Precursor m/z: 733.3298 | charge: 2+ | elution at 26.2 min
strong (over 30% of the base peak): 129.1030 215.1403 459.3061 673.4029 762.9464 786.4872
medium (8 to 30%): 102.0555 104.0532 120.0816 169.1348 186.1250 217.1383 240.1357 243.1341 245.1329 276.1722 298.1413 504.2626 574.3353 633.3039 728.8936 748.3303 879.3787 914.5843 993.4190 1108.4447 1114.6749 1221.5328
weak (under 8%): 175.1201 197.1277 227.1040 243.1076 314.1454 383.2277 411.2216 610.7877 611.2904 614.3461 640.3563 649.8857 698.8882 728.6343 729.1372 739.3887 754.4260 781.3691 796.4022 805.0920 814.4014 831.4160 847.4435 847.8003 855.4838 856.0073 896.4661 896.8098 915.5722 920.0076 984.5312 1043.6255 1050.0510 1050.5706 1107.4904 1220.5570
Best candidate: IMLDNMDEPTMR [very strong]
Modified residues: none
Formula: C59H100N16O21S3
Calculated mass: 1464.6411 Da
Precursor mass error: +2.7 ppm
Intensity explained: 23%
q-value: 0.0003
Source protein: nicotinate-nucleotide diphosphorylase (carboxylating) (nadC, A0A4P6HKR6)
Precursor neutral mass: 1464.645 Da
Residues whose order the peaks leave open: I1-M2, P9-M11
Marked peaks: 102.0555 is immonium E, 104.0532 is immonium M, 175.1201 is y1, 217.1383 is a2, 245.1329 is b2, 504.2626 is y4, 633.3039 is y5, 748.3303 is y6, 879.3787 is y7, 993.4190 is y8, 1108.4447 is y9, 1221.5328 is y10

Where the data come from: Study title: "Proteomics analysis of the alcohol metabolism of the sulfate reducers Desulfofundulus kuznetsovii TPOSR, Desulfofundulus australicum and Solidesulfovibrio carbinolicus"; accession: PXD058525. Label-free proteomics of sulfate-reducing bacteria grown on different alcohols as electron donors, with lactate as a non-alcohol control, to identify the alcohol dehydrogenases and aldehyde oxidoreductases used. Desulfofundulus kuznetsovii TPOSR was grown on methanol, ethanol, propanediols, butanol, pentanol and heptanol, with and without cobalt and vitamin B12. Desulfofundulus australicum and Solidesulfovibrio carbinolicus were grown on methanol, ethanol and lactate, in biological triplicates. Conditions of this sample: material: cells; genotype: wild type; treatment: electron donor: ethanol; dose: 20 mM; medium: sulfate basal medium with cobalt and vitamin B12; time: mid-exponential phase. The proteins underwent trypsin digestion. Peptides were fragmented with HCD and the spectra were recorded on Orbitrap Exploris 480.